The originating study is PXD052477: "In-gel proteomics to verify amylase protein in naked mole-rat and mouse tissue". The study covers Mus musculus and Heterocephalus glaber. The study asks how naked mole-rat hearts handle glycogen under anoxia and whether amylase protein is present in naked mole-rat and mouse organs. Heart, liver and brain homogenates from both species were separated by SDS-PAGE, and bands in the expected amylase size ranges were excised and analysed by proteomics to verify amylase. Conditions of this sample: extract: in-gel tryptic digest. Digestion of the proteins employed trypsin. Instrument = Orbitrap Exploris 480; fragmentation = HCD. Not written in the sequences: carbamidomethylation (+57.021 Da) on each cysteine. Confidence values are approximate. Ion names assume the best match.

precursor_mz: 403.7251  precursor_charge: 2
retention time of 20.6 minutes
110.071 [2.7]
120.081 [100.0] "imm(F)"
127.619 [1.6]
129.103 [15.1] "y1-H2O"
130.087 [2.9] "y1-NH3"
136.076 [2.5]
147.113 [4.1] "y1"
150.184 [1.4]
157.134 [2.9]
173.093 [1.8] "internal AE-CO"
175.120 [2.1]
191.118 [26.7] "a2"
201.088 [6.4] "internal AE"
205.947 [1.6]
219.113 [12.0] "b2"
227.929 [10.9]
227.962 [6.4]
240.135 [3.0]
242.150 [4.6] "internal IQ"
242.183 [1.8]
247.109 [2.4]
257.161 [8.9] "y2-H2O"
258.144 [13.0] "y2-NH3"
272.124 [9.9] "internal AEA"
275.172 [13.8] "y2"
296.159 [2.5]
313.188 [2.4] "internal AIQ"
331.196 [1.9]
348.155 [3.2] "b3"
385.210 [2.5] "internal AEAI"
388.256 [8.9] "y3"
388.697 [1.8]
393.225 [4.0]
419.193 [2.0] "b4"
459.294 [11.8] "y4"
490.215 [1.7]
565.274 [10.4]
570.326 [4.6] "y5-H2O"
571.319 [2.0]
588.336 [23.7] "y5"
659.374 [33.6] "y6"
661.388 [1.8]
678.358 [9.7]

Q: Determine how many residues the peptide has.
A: A total of 7 residues.

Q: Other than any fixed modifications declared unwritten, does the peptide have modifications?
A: No, none to report.

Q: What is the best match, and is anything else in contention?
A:
- FAEAIQK (99%)